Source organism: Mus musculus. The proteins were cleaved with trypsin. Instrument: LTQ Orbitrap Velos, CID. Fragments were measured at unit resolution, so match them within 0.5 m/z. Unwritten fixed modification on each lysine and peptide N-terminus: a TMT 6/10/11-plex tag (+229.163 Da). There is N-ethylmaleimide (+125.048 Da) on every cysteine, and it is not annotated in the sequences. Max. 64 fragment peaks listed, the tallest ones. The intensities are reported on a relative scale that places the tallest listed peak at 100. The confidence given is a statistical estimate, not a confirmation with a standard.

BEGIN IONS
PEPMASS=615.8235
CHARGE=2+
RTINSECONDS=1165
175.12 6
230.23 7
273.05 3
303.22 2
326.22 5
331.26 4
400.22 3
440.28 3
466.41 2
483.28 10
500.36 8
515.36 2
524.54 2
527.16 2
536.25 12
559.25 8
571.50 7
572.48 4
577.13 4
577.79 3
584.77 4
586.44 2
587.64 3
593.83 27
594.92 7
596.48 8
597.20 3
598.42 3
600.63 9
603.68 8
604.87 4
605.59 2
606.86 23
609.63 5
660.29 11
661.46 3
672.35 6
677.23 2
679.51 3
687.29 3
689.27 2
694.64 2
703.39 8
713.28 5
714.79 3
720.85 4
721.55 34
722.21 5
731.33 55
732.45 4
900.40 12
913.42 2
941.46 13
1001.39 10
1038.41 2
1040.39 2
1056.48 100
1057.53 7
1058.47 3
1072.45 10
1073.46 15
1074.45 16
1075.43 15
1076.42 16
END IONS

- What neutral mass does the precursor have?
  1229.632 Da = 2 × (m/z − 1.00728).

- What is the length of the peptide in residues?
  Number of residues: 8.

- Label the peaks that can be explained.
  y1 = 175.12; y4 = 500.36; y6 = 672.35; y7 = 900.40; b1 = 331.26; b2 = 559.25; b3 = 660.29; b4 = 731.33; b6 = 941.46; b7 = 1056.48; y2-NH3 = 273.05; y4-NH3 = 483.28; b4-H2O = 713.28; b7-H2O = 1038.41; a1 = 303.22; p-H2O++ = 606.86; b3 isotope = 661.46; b4 isotope = 732.45; b7 isotope = 1057.53

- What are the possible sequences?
  TCTAPLDR, probability 99%